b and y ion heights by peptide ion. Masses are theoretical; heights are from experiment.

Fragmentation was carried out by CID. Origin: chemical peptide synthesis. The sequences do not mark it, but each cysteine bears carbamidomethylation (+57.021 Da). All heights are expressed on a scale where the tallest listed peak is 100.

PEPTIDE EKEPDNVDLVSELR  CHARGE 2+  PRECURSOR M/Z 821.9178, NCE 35
258.1448,"1.82" <b2>
288.2030,"7.28" <y2>
387.1874,"25.46" <b3>
417.2456,"1.82" <y3>
504.2776,"21.81" <y4>
599.2672,"5.45" <b5>
603.3461,"10.91" <y5>
628.8277,"10.91" <y11++>
678.3199,"3.64" <b12++>
693.3490,"5.45" <y12++>
716.4301,"25.46" <y6>
757.3965,"14.55" <y13++>
831.4570,"21.81" <y7>
927.4054,"10.91" <b8>
930.5255,"9.09" <y8>
1044.5684,"20.00" <y9>
1139.5579,"5.45" <b10>
1159.5953,"1.82" <y10>
1256.6481,"100.00" <y11>
1355.6326,"5.45" <b12>
1385.6907,"18.18" <y12>
1468.7166,"1.82" <b13>

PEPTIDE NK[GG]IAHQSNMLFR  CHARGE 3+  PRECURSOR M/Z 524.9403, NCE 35
175.1190,"2.00" <y1>
271.1583,"2.00" <b4++>
283.6596,"2.00" <y4++>
322.1874,"7.00" <y2>
339.6877,"11.00" <b5++>
340.6811,"2.00" <y5++>
357.1881,"21.00" <b2>
384.1971,"2.00" <y6++>
403.7170,"13.00" <b6++>
435.2714,"15.00" <y3>
447.2330,"7.00" <b7++>
448.2263,"8.00" <y7++>
470.2722,"12.00" <b3>
504.2545,"17.00" <b8++>
516.7558,"20.00" <y8++>
541.3093,"15.00" <b4>
552.2744,"37.99" <y9++>
566.3119,"8.00" <y4>
569.7747,"6.00" <b9++>
608.8164,"100.00" <y10++>
626.3168,"3.00" <b10++>
678.3682,"13.00" <b5>
680.3549,"13.00" <y5>
699.8510,"3.00" <b11++>
729.8854,"32.01" <y11++>
767.3868,"12.00" <y6>
806.4268,"2.00" <b6>
895.4454,"4.00" <y7>

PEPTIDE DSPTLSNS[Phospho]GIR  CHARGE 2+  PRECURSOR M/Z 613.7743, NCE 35
175.1190,"1.00" <y1>
313.6365,"1.00" <y5++>
345.2245,"3.00" <y3>
357.1525,"1.00" <y6++>
401.1667,"2.00" <b4>
464.2184,"8.00" <y8++>
512.2228,"3.00" <y4>
512.7448,"100.00" <y9++>
514.2507,"9.00" <b5>
556.2608,"14.00" <y10++>
601.2828,"4.00" <b6>
626.2657,"4.00" <y5>
713.2978,"27.00" <y6>
826.3818,"6.00" <y7>
927.4296,"3.00" <y8>
1024.4823,"2.00" <y9>
1052.4296,"2.00" <b10>

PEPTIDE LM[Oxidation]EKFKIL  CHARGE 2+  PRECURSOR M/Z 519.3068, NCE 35
245.1860,"10.00" <y2>
260.6783,"2.00" <y4++>
261.1267,"7.00" <b2>
373.2809,"3.00" <y3>
389.2471,"5.00" <y6++>
390.1693,"6.00" <b3>
397.2175,"14.00" <b6++>
453.7595,"100.00" <b7++>
462.7648,"22.00" <y7++>
648.4443,"4.00" <y5>
665.3327,"5.00" <b5>
777.4869,"15.00" <y6>
793.4277,"20.00" <b6>
906.5117,"5.00" <b7>
924.5223,"2.00" <y7>

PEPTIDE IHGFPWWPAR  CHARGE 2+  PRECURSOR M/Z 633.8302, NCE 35
251.1503,"34.01" <b2>
308.1717,"14.00" <b3>
343.2088,"12.00" <y3>
455.2401,"35.01" <b4>
480.2480,"2.00" <y7++>
529.2881,"5.00" <y4>
546.7744,"2.00" <b9++>
552.2929,"2.00" <b5>
577.2881,"56.01" <y9++>
715.3674,"3.00" <y5>
738.3722,"3.00" <b6>
812.4202,"83.01" <y6>
924.4515,"15.00" <b7>
959.4886,"10.00" <y7>
1016.5101,"100.00" <y8>
1092.5414,"2.00" <b9>

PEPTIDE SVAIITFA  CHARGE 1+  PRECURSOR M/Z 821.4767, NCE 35
258.1448,"4.08" <b3>
371.2289,"16.32" <b4>
451.2551,"10.21" <y4>
484.3130,"38.77" <b5>
564.3392,"6.12" <y5>
585.3607,"38.77" <b6>
635.3763,"4.08" <y6>
732.4291,"100.00" <b7>
734.4447,"4.08" <y7>

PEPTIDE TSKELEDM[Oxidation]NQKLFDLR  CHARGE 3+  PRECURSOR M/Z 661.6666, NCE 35
288.2030,"56.01" <y2>
446.2245,"4.00" <b4>
550.2984,"3.00" <y4>
559.3086,"4.00" <b5>
590.8108,"6.00" <y9++>
648.3243,"4.00" <y10++>
688.3512,"3.00" <b6>
712.8456,"5.00" <y11++>
717.3506,"2.00" <b12++>
769.3876,"12.00" <y12++>
790.8849,"1.00" <b13++>
791.4774,"3.00" <y6>
803.3781,"8.00" <b7>
833.9089,"16.00" <y13++>
848.3984,"100.00" <b14++>
897.9564,"5.00" <y14++>
950.4135,"1.00" <b8>
1192.5150,"2.00" <b10>

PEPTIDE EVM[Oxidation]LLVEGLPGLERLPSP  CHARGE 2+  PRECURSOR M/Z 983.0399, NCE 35
300.1554,"4.00" <y3>
413.2395,"3.00" <y4>
489.2378,"1.00" <b4>
569.3406,"6.00" <y5>
602.3218,"6.00" <b5>
698.3832,"9.00" <y6>
701.3902,"7.00" <b6>
776.9238,"2.00" <b14++>
811.4672,"3.00" <y7>
830.4328,"9.00" <b7>
833.4658,"9.00" <b15++>
868.4887,"3.00" <y8>
868.9844,"10.00" <y16++>
881.9922,"4.00" <b16++>
887.4543,"15.00" <b8>
925.5082,"26.00" <b17++>
965.5414,"100.00" <y9>
1000.5383,"38.99" <b9>
1078.6255,"3.00" <y10>
1135.6470,"12.00" <y11>
1264.6896,"8.00" <y12>
1267.6967,"5.00" <b12>
1363.7579,"5.00" <y13>
1396.7393,"4.00" <b13>
1552.8403,"5.00" <b14>
1665.9244,"21.00" <b15>

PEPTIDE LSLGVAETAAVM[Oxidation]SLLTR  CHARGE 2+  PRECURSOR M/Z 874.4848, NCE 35
276.1666,"7.00" <y2>
314.2074,"2.00" <b3>
389.2507,"22.00" <y3>
470.2973,"5.00" <b5>
489.2761,"9.00" <y9++>
502.3347,"10.00" <y4>
539.7999,"8.00" <y10++>
541.3344,"9.00" <b6>
589.3668,"30.00" <y5>
670.3770,"3.00" <b7>
717.8847,"10.00" <y14++>
736.4022,"48.00" <y6>
771.4247,"9.00" <b8>
774.4267,"16.00" <y15++>
817.9427,"8.00" <y16++>
835.4706,"52.00" <y7>
842.4618,"68.99" <b9>
906.5077,"100.00" <y8>
913.4989,"13.00" <b10>
977.5448,"33.01" <y9>
1012.5673,"16.00" <b11>
1078.5925,"36.01" <y10>
1159.6028,"17.00" <b12>
1207.6351,"43.99" <y11>
1246.6348,"4.00" <b13>
1278.6722,"62.01" <y12>
1359.7189,"7.00" <b14>
1434.7621,"6.00" <y14>
1472.8029,"15.00" <b15>
1547.8462,"2.00" <y15>
1573.8506,"4.00" <b16>

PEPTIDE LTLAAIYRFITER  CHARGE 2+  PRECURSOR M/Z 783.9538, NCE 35
304.1616,"3.37" <y2>
328.2231,"2.25" <b3>
399.2602,"8.99" <b4>
405.2092,"13.49" <y3>
411.2350,"4.50" <y6++>
470.2973,"14.61" <b5>
492.7667,"2.25" <y7++>
518.2933,"12.36" <y4>
525.3107,"19.10" <b9++>
549.3087,"3.37" <y8++>
581.8528,"4.50" <b10++>
583.3813,"8.99" <b6>
584.8273,"10.11" <y9++>
620.3458,"13.49" <y10++>
632.3766,"3.37" <b11++>
665.3617,"46.07" <y5>
676.8879,"14.61" <y11++>
696.8979,"8.99" <b12++>
727.4117,"21.35" <y12++>
746.4447,"8.99" <b7>
821.4628,"3.37" <y6>
902.5458,"26.98" <b8>
984.5261,"8.99" <y7>
1049.6143,"12.36" <b9>
1097.6102,"3.37" <y8>
1162.6982,"38.21" <b10>
1168.6473,"5.62" <y9>
1239.6844,"1.12" <y10>
1263.7460,"14.61" <b11>
1352.7686,"1.12" <y11>
1392.7886,"100.00" <b12>

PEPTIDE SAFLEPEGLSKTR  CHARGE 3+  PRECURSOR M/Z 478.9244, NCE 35
159.0764,"5.00" <b2>
306.1448,"6.00" <b3>
419.2289,"3.00" <b4>
444.2509,"14.00" <y8++>
508.7722,"21.00" <y9++>
548.2715,"2.00" <b5>
565.3142,"25.00" <y10++>
638.8484,"100.00" <y11++>

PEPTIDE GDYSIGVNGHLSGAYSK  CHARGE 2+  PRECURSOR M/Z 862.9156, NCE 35
336.1190,"2.00" <b3>
397.2082,"13.00" <y3>
423.1510,"5.00" <b4>
431.7245,"2.00" <y8++>
460.2352,"1.00" <y9++>
468.2453,"5.00" <y4>
500.7278,"1.00" <b10++>
517.2567,"1.00" <y10++>
525.2667,"12.00" <y5>
536.2351,"4.00" <b5>
557.2698,"2.00" <b11++>
566.7909,"2.00" <y11++>
593.2566,"3.00" <b6>
595.3016,"21.00" <y12++>
612.2988,"33.01" <y6>
629.2966,"5.00" <b13++>
651.8437,"20.00" <y13++>
664.8151,"7.00" <b14++>
692.3250,"9.00" <b7>
695.3597,"29.00" <y14++>
725.3828,"20.00" <y7>
746.3468,"2.00" <b15++>
776.8914,"95.02" <y15++>
789.8628,"5.00" <b16++>
806.3679,"6.00" <b8>
834.4048,"11.00" <y16++>
919.4632,"33.01" <y9>
1000.4483,"13.00" <b10>
1033.5061,"79.98" <y10>
1113.5323,"23.00" <b11>
1132.5746,"20.00" <y11>
1189.5961,"100.00" <y12>
1200.5643,"10.00" <b12>
1257.5858,"4.00" <b13>
1302.6801,"12.00" <y13>
1328.6229,"15.00" <b14>
1389.7122,"2.00" <y14>
1491.6863,"14.00" <b15>
1578.7183,"6.00" <b16>

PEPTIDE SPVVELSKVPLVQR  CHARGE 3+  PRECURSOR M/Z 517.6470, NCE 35
175.1190,"5.00" <y1>
185.0921,"8.00" <b2>
258.1686,"1.00" <y4++>
284.1605,"9.00" <b3>
303.1775,"4.00" <y2>
306.6950,"91.02" <y5++>
356.2292,"6.00" <y6++>
383.2289,"4.00" <b4>
402.2459,"23.00" <y3>
420.2767,"1.00" <y7++>
420.7449,"36.01" <b8++>
463.7927,"9.00" <y8++>
470.2791,"33.01" <b9++>
512.2715,"2.00" <b5>
575.3475,"4.00" <b11++>
584.8561,"28.00" <y10++>
612.3828,"100.00" <y5>
625.3555,"5.00" <b6>
634.3903,"40.99" <y11++>
683.9245,"42.99" <y12++>
688.9110,"2.00" <b13++>
711.4512,"11.00" <y6>
712.3876,"8.00" <b7>
732.4509,"8.00" <y13++>
840.4825,"28.00" <b8>
939.5510,"21.00" <b9>

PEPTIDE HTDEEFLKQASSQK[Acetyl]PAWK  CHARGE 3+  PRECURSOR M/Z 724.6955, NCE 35
239.1139,"8.00" <b2>
242.0953,"3.00" <b4++>
251.1446,"1.00" <y4++>
333.1921,"16.00" <y2>
336.1974,"4.00" <y5++>
354.1408,"7.00" <b3>
380.1508,"3.00" <b6++>
400.2267,"7.00" <y6++>
404.2292,"8.00" <y3>
436.6929,"11.00" <b7++>
443.7427,"7.00" <y7++>
483.1834,"10.00" <b4>
487.2587,"3.00" <y8++>
500.7404,"6.00" <b8++>
501.2820,"100.00" <y4>
522.7773,"5.00" <y9++>
564.7697,"9.00" <b9++>
586.8066,"31.01" <y10++>
600.2882,"16.00" <b10++>
612.2260,"20.00" <b5>
643.8042,"23.00" <b11++>
650.8541,"31.01" <y11++>
671.3875,"46.00" <y5>
687.3203,"27.00" <b12++>
707.3961,"50.98" <y12++>
751.3495,"11.00" <b13++>
759.2944,"22.00" <b6>
780.9303,"22.00" <y13++>
799.4461,"18.01" <y6>
836.4023,"36.01" <b14++>
845.4516,"21.00" <y14++>
872.3785,"91.02" <b7>
884.9286,"7.00" <b15++>
886.4781,"64.01" <y7>
909.9729,"23.00" <y15++>
920.4472,"22.00" <b16++>
967.4863,"62.01" <y16++>
973.5101,"91.02" <y8>
1000.4734,"37.99" <b8>
1013.4869,"40.99" <b17++>
1018.0102,"98.00" <y17++>
1044.5472,"72.02" <y9>
1128.5320,"3.00" <b9>
1172.6058,"47.00" <y10>
1199.5691,"3.00" <b10>
1286.6012,"1.00" <b11>
1300.7008,"2.00" <y11>